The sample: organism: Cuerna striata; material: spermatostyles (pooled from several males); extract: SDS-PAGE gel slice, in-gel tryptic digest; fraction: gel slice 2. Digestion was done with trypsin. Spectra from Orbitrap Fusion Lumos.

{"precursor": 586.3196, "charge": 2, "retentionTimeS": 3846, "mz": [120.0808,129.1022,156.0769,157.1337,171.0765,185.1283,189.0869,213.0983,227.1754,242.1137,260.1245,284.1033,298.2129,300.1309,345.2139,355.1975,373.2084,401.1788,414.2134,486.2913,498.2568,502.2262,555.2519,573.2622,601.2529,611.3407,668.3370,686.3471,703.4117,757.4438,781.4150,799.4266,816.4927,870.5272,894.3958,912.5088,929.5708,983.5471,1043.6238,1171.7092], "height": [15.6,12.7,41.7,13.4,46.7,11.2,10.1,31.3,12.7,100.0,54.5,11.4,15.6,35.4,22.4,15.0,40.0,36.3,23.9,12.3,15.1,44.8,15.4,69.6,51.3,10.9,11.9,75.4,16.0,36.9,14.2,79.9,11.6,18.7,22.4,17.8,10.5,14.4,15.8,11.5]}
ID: STAILLATTSGH - 99%
Chemical formula: C50H86N14O18
Calculated monoisotopic mass: 1170.6245 Da
Mass error: +0.2 ppm
Bonds covered: 10 of 11
Precursor neutral mass: 1170.625 Da
Order taken from the database: S1-T2
Fragment annotation: 156.0769 y1, 213.0983 y2, 300.1309 y3, 401.1788 y4, 502.2262 y5, 573.2622 y6, 686.3471 y7, 799.4266 y8, 912.5088 y9, 983.5471 y10, 189.0869 b2, 260.1245 b3, 373.2084 b4, 486.2913 b5, 555.2519 y6-H2O, 668.3370 y7-H2O, 781.4150 y8-H2O, 171.0765 b2-H2O, 242.1137 b3-H2O, 355.1975 b4-H2O, 345.2139 a4, 157.1337 AI-CO internal, 185.1283 AI internal, 227.1754 IL internal, 298.2129 AIL internal